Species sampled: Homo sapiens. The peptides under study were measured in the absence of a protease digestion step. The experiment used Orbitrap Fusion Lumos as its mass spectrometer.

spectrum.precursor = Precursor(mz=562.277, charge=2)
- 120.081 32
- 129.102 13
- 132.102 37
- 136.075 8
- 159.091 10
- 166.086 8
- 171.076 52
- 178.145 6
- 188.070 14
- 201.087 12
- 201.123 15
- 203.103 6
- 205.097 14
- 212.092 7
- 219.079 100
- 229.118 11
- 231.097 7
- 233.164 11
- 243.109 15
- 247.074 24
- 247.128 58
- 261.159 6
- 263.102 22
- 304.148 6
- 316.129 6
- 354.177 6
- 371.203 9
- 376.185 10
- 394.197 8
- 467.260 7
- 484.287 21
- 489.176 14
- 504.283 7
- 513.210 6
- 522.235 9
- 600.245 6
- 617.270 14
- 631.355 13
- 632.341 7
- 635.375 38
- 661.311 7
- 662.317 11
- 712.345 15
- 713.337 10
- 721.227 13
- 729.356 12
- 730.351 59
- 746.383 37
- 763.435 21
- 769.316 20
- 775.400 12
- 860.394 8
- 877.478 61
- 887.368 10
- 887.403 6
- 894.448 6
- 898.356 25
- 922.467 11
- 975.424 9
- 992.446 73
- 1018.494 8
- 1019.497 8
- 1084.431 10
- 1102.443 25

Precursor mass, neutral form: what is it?
(m/z − 1.00728) × 2 = 1122.539 Da.

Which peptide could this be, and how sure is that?
DMNQKLFDL
Certainty: 99%
Other candidates: -

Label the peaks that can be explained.
a2 219.08
b8 992.45
y7 877.48
b6 730.35
y2 247.13
y5 635.38
y1 132.10
Imm-F 120.08
b2 247.07
internal-FD 263.10
y6 763.44
internal-NQKL 484.29
internal-NQ 243.11
b6-H2O 712.35
b5 617.27
b4 489.18
internal-LF-CO 233.16
y2-H2O 229.12
y3-H2O 376.19
b8-NH3 975.42
internal-NQK 371.20
y3 394.20
b7-NH3 860.39
internal-KLFD 504.28
internal-LF 261.16
b5-NH3 600.25